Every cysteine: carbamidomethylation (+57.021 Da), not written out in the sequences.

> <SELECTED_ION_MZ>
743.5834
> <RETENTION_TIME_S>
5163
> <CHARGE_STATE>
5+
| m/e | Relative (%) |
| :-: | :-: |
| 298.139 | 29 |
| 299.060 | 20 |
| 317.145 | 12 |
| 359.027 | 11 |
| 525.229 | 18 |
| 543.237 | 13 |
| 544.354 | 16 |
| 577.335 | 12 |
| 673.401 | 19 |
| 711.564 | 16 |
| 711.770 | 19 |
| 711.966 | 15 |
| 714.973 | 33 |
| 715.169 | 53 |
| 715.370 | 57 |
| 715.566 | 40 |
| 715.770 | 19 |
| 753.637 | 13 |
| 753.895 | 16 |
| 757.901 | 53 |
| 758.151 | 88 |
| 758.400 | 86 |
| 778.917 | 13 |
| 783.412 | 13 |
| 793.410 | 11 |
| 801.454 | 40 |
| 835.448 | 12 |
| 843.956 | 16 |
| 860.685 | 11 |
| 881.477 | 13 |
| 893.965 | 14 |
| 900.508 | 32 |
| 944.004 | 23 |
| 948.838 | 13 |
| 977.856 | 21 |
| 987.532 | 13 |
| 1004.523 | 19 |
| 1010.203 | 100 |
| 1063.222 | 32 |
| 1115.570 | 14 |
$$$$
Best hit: AAPEASGTPSSDAVSRLEEEMRKLQATVQELQKR at M+1 - low
Peak assignments: 298.14 internal APE; 317.15 internal ASGT; 543.24 internal PEASGT; 544.35 y4; 673.40 y5; 714.97 y32^5; 715.17 y32^5 M+1; 715.37 y32^5 M+2; 715.57 y32^5 M+3; 801.45 y6; 881.48 y22+++; 948.84 y24+++; 977.86 y25+++; 1010.20 y26+++; 1115.57 y30+++

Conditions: Taxonomy: Homo sapiens. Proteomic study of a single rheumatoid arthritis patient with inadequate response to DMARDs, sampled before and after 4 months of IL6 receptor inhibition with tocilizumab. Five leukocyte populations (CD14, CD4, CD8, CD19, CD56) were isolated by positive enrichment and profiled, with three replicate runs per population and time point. Sample details: clinical group: rheumatoid arthritis; material: CD4+ T cells; method: LC-MS/MS Q Exactive. The peptides result from digestion with trypsin. Peptide fragmentation: HCD.